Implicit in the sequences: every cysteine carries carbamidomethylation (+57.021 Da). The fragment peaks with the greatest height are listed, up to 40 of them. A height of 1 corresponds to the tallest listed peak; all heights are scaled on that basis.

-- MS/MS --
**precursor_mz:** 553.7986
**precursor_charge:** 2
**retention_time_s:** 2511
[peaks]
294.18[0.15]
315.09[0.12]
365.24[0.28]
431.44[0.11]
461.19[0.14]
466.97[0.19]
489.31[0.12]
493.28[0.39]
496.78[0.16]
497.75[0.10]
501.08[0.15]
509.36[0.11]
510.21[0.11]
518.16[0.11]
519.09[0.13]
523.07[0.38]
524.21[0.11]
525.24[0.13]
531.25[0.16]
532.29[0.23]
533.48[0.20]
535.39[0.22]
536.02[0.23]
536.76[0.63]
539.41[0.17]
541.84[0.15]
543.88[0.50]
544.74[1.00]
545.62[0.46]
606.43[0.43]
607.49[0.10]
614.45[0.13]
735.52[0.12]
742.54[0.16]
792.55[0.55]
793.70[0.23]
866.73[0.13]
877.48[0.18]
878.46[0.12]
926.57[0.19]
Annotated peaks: 294.18 (y2 +LR(+6.02)), 365.24 (y3 +A), 493.28 (y4 +Q), 606.43 (y5 +L), 735.52 (y6 +E), 792.55 (y7 +G), 496.78 (y9(2+) +AE), 315.09 (b4), 501.08 (b6 +GE), 614.45 (b7 +L), 926.57 (b10 +QAL), 544.74 (precursor-H2O(2+)), 607.49 (y5 M+1), 793.70 (y7 M+1)
Plausible peptides:
#1 GGAEGELQALR(+6.02) [99%]
Modifications: a heavy SILAC label on R11
Formula: C39[13C]6H77N15O17
Precursor mass error: +0.3 ppm
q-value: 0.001
Species: Homo sapiens

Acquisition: Sample organism: Homo sapiens. Sample conditions: strain: SiHa; material: cell lysate streptavidin pull-down eluate; time: 24 h after transfection; extract: streptavidin affinity purification; silac mix: SBP-IFITM1 pull-down vs SBP-empty vector pull-down. Digestion protease: trypsin. Instrument: LTQ Orbitrap Elite (fragmentation by CID). Low-resolution MS/MS; allow 0.5 m/z on fragment masses.